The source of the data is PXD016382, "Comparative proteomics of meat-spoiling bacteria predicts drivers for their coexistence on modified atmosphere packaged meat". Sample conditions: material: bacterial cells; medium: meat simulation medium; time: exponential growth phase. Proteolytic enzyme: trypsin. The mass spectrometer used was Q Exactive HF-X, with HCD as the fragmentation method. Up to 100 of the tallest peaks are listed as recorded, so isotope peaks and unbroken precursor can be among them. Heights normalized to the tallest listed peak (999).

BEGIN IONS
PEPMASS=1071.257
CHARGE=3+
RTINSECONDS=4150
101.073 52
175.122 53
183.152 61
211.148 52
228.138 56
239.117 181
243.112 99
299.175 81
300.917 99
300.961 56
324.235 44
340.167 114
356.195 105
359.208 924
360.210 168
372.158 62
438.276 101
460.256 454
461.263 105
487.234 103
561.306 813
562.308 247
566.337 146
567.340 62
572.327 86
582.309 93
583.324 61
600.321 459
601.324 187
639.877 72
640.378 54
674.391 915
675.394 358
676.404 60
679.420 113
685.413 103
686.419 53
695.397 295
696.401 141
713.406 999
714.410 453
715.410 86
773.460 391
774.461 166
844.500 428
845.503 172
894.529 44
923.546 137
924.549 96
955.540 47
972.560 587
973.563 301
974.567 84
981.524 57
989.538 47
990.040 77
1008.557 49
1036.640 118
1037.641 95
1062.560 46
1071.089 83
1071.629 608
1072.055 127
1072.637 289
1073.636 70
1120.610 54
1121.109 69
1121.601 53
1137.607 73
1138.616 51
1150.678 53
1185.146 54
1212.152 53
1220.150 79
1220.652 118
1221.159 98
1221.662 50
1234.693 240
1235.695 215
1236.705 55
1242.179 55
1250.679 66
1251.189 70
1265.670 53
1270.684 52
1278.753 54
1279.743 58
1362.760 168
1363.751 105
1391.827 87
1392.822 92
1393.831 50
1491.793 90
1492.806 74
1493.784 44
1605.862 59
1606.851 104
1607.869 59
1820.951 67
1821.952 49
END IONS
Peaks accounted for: 101.073 -> imm. Q, 175.122 -> y1+, 183.152 -> internal IP-CO, 211.148 -> internal IP, 228.138 -> internal LN, 239.117 -> b2+, 243.112 -> internal NQ, 299.175 -> internal VQA, 324.235 -> internal LIP, 340.167 -> b3+, 356.195 -> internal LNQ, 359.208 -> y3+, 360.210 -> y3+ isotope, 372.158 -> internal QNE, 438.276 -> internal PILN, 460.256 -> y4+, 461.263 -> y4+ isotope, 487.234 -> b4+, 561.306 -> y5+, 562.308 -> y5+ isotope, 566.337 -> internal PILNQ, 567.340 -> internal PILNQ isotope, 572.327 -> a5+, 582.309 -> b5-H2O+, 600.321 -> b5+, 601.324 -> b5+ isotope, 639.877 -> b11++, 640.378 -> b11++ isotope, 674.391 -> y6+, 675.394 -> y6+ isotope, 679.420 -> internal PILNQL, 685.413 -> a6+, 686.419 -> a6+ isotope, 695.397 -> b6-H2O+, 696.401 -> b6-H2O+ isotope, 713.406 -> b6+, 714.410 -> b6+ isotope, 715.410 -> b6+ 2nd isotope, 773.460 -> y7+, 774.461 -> y7+ isotope, 844.500 -> y8+, 845.503 -> y8+ isotope, 923.546 -> b8+, 924.549 -> b8+ isotope, 955.540 -> y9-NH3+, 972.560 -> y9+, 973.563 -> y9+ isotope, 974.567 -> y9+ 2nd isotope, 989.538 -> b17++, 990.040 -> b17++ isotope, 1036.640 -> b9+, 1037.641 -> b9+ isotope, 1062.560 -> b18-NH3++, 1120.610 -> b19++, 1121.109 -> b19++ isotope, 1121.601 -> b19++ 2nd isotope, 1150.678 -> b10+, 1220.150 -> b21++, 1220.652 -> b21++ isotope, 1221.159 -> b21++ 2nd isotope, 1221.662 -> b21++ 3rd isotope, 1234.693 -> y11+, 1235.695 -> y11+ isotope, 1236.705 -> y11+ 2nd isotope, 1362.760 -> y12+, 1363.751 -> y12+ isotope, 1391.827 -> b12+, 1392.822 -> b12+ isotope, 1393.831 -> b12+ 2nd isotope, 1491.793 -> y13+, 1492.806 -> y13+ isotope, 1605.862 -> y14+, 1820.951 -> y16+, 1821.952 -> y16+ isotope
Leading candidate: THTFLIPILNQLSQNEQYVQAVITTPSR
Estimated confidence: almost certain, 99%
Modified residues: none
Theoretical neutral mass: 3210.7037 Da
Bond coverage: 22 of 27
Species: Leuconostoc gelidum
Stretches of unproven order: T1-H2, P7-I8, S13-Q14, Y18-V19, P26-S27